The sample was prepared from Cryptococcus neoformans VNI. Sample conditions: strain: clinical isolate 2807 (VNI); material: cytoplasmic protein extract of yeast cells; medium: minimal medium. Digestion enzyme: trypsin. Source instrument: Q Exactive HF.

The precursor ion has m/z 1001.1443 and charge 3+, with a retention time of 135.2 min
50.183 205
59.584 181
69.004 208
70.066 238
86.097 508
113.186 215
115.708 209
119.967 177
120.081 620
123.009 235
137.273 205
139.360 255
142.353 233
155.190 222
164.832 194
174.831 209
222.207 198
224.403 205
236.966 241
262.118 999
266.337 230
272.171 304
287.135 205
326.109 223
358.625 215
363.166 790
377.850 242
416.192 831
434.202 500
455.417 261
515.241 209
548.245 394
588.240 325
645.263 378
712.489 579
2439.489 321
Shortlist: {"FNTANGGPAPEDVTNAIHEIADSIQEYK": "tentative, 60%"}
Measured neutral mass: 3000.411 Da
Annotation:
262.118: b2
416.192: b4-H2O
363.166: b3
120.081: immonium F
86.097: immonium L/I
434.202: b4
548.245: b5
645.263: b7-NH3
588.240: b6-NH3
70.066: immonium P
287.135: int NTA